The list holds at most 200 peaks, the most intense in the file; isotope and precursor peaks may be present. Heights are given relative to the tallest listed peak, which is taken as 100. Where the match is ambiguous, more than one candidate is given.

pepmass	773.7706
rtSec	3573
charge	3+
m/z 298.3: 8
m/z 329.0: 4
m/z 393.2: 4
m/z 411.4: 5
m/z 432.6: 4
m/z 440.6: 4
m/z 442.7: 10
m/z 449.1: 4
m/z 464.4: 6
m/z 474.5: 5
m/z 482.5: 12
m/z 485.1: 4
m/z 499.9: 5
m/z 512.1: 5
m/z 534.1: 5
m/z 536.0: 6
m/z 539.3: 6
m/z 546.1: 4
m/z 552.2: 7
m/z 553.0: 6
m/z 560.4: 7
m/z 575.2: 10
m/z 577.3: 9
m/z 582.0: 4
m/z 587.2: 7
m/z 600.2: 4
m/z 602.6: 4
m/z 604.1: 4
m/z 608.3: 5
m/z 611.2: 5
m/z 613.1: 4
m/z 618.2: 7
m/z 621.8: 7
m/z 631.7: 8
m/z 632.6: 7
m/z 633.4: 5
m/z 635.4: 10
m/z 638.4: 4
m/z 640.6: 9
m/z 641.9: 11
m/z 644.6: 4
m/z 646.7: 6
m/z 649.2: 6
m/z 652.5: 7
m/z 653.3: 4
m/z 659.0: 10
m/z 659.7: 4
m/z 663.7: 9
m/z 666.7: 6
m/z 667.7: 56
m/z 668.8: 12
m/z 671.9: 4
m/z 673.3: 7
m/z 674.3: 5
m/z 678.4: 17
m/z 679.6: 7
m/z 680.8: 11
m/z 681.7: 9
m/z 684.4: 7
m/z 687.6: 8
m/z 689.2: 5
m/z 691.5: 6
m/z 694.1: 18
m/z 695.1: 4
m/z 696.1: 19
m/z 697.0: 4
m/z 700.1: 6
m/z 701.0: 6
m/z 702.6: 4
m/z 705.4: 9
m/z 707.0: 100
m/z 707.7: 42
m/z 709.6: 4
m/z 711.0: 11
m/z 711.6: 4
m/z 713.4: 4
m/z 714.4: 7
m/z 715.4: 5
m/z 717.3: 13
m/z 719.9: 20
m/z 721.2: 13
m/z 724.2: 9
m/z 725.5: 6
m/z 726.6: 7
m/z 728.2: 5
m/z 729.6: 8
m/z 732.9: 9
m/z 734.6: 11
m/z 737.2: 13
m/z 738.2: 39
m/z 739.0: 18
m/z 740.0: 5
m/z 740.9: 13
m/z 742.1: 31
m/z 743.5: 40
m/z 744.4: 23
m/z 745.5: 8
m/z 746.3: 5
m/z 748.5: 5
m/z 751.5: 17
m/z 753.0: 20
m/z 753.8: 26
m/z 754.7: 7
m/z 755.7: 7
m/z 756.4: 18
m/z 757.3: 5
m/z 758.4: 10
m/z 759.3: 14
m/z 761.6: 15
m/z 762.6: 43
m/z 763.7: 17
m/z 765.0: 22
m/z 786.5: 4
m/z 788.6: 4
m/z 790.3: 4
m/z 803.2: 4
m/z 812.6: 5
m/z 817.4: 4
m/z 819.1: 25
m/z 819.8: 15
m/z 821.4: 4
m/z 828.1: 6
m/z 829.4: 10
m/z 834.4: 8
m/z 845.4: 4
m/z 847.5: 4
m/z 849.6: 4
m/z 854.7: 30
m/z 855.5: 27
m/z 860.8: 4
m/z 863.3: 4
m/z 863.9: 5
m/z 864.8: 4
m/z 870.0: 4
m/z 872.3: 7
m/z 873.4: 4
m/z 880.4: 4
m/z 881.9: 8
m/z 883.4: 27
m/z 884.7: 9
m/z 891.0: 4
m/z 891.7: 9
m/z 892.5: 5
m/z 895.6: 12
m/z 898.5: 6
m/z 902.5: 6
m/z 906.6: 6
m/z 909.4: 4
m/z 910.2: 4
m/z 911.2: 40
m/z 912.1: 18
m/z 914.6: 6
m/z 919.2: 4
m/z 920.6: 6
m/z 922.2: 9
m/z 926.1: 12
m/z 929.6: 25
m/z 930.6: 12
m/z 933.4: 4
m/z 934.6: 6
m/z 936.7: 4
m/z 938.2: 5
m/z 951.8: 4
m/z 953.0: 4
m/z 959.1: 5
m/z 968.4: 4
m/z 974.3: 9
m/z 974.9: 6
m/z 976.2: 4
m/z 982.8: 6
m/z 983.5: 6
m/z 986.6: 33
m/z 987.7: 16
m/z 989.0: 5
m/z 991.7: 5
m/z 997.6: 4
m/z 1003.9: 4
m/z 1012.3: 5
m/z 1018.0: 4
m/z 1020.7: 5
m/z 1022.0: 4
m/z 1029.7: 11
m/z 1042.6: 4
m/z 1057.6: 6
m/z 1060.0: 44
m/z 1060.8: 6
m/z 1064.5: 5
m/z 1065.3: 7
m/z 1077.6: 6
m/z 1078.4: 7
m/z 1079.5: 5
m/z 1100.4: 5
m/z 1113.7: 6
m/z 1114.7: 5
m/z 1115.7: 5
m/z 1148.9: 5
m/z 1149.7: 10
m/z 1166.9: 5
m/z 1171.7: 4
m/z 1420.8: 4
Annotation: 743.5 y7, 929.6 y9 +GE, 986.6 y10 +G, 1057.6 y11 +A, 717.3 y21^3+, 1077.6 b10, 575.2 b11^2+ +A, 667.7 b13^2+ +NA, 696.1 b14^2+ +G, 1029.7 b21^2+, 744.4 y7 M+1, 987.7 y10 M+1
Call: AVEAPLRQIVANAGGEPSVVVDK
Conf.: 0.99
Modifications: none
Molecular formula: C101H171N29O33
Monoisotopic mass: 2318.2594 Da
Precursor error: +13.2 ppm
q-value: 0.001
Observed mass: 2318.290 Da
Residues the ladder does not order: A1-V2, E3-V10, G15-E16, P17-V21, D22-K23

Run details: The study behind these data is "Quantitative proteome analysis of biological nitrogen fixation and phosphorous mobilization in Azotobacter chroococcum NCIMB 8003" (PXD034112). Label-free quantitative proteomics of the free-living diazotroph Azotobacter chroococcum grown under nitrogen-fixing (diazotrophic) and/or phosphorus-mobilizing conditions. Cells were sampled at matched growth and consumption rates to compare proteome changes between conditions. The dataset was later reanalysed to test how statistical methods affect functional enrichment. The sample: organism: Azotobacter chroococcum; strain: NCIMB 8003; material: cells. Digestion was done with trypsin. The fragmentation method was CID, and the measurements were made on Orbitrap Fusion. Fragments were measured at unit resolution, so match them within 0.5 m/z.